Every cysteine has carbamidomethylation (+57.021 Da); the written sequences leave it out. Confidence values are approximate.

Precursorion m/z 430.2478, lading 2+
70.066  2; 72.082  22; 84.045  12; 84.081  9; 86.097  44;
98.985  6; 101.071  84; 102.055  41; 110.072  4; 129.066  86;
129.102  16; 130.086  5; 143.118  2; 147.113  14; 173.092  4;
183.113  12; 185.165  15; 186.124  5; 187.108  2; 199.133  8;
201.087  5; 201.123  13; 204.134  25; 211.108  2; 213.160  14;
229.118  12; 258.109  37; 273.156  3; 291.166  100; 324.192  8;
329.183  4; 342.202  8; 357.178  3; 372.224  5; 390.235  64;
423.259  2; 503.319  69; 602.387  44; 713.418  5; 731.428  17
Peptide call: GAEVIVSGK
P(correct): 0.99
Formula: C37H66N10O13; Cleavages seen: 7 of 8; Protein's organism: Schistosoma mansoni; Measured neutral mass: 858.481 Da
Identified fragments:
70.066  2 [none]; 72.082  22 [V immonium]; 84.045  12 [E-H2O immonium]; 84.081  9 [K-NH3 immonium]; 86.097  44 [L/I immonium];
98.985  6 [none]; 101.071  84 [a2]; 102.055  41 [E immonium]; 110.072  4 [none]; 129.066  86 [b2];
129.102  16 [y1-H2O]; 130.086  5 [y1-NH3]; 143.118  2 [none]; 147.113  14 [y1]; 173.092  4 [int AE-CO];
183.113  12 [none]; 185.165  15 [int VI-CO]; 186.124  5 [y2-H2O]; 187.108  2 [y2-NH3]; 199.133  8 [none];
201.087  5 [int AE]; 201.123  13 [int EV-CO]; 204.134  25 [y2]; 211.108  2 [int EV-H2O]; 213.160  14 [int VI];
229.118  12 [int EV]; 258.109  37 [b3]; 273.156  3 [y3-H2O]; 291.166  100 [y3]; 324.192  8 [int EVI-H2O];
329.183  4 [a4]; 342.202  8 [int EVI]; 357.178  3 [b4]; 372.224  5 [y4-H2O]; 390.235  64 [y4];
423.259  2 [none]; 503.319  69 [y5]; 602.387  44 [y6]; 713.418  5 [y7-H2O]; 731.428  17 [y7]

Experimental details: The sample comes from Schistosoma mansoni. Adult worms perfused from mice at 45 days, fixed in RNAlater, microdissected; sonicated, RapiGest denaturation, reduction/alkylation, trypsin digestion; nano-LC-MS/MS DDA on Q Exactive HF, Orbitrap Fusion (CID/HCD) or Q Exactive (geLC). Sample conditions: material: esophageal fragment; time: adult, 45 days after mouse infection. The digesting enzyme was trypsin.